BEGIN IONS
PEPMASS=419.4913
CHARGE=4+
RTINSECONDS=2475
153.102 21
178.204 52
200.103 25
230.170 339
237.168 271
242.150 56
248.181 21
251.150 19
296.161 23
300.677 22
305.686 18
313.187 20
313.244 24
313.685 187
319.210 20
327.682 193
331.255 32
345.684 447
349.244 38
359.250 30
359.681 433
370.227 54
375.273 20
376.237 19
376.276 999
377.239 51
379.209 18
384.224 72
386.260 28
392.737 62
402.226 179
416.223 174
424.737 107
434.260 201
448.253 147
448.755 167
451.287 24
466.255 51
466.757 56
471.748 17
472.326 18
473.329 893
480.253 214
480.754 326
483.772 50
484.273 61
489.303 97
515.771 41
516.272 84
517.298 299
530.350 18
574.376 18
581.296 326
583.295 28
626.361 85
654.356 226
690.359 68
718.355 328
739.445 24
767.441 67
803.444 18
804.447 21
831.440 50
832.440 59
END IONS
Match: (+229.16)-FGM(+15.99)HLQAATPK(+229.16)
Reliability: 99%
Calculated mass: 1673.9329 Da
Intensity explained: 65%
Cleavages seen: 10 of 10
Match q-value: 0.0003
Source protein: Ornithine transcarbamylase, mitochondrial (Otc, P11725)
Residues: 211-221
Protein's organism: Mus musculus
Marked peaks:
ion	m/z
internal-QA	200.103
cleaved tag	230.170
y2^2	237.168
internal-LQ	242.150
internal-HL	251.150
internal-LQA	313.187
a1	349.244
y1-NH3	359.250
b4^2	359.681
y1	376.276
b1	377.239
internal-HLQ	379.209
internal-LQAA	384.224
b5^2	416.223
b2	434.260
y2	473.329
b6^2	480.253
b7^2	515.771
b3-CH4SO	517.298
y3	574.376
b3	581.296
b4-CH4SO	654.356
a4	690.359
b4	718.355
b5-CH4SO	767.441
a5	803.444
b5	831.440

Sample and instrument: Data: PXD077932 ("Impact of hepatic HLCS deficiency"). Taxon: Mus musculus. Experimental condition: run type: fraction series; material: liver; genotype: Hlcs floxed; time: 24 h fasted; tmt mix: eGFP-injected control and iCre-injected Hlcs liver knockout; fraction: 10. Enzymatic digestion was performed using trypsin. Run on Orbitrap Fusion Lumos, fragmented with HCD.